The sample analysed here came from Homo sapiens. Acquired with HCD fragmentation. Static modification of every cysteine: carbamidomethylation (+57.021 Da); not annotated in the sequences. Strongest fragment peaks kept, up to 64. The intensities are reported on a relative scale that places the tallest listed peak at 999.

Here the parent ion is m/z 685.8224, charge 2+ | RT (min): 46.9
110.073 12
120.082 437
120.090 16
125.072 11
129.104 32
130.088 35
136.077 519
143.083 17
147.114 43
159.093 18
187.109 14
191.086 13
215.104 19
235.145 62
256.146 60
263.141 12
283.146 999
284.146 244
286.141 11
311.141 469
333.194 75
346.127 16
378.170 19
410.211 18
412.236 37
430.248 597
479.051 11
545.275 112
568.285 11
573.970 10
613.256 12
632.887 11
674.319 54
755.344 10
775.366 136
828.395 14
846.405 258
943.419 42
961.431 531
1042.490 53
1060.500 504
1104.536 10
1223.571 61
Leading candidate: FYVDATEDPWK
Confidence in the match: confident
Molecular formula: C65H87N13O20
Calculated monoisotopic mass: 1369.6190 Da
Error: +8.2 ppm
Matched intensity: 92%
Source protein: S-formylglutathione hydrolase (ESD, P10768)
Taxon: Homo sapiens
Observed mass: 1369.630 Da
Peak identities: [(147.114, "y1"), (333.194, "y2"), (430.248, "y3"), (545.275, "y4"), (674.319, "y5"), (775.366, "y6"), (846.405, "y7"), (961.431, "y8"), (1060.500, "y9"), (1223.571, "y10"), (311.141, "b2"), (410.211, "b3"), (129.104, "y1-H2O"), (130.088, "y1-NH3"), (412.236, "y3-H2O"), (828.395, "y7-H2O"), (943.419, "y8-H2O"), (1042.490, "y9-H2O"), (283.146, "a2"), (187.109, "int VD-CO"), (215.104, "int VD"), (235.145, "int YV-CO"), (263.141, "int YV"), (286.141, "int VDA"), (346.127, "int TED"), (378.170, "int YVD"), (120.082, "Imm-F"), (136.077, "Imm-Y"), (159.093, "Imm-W")]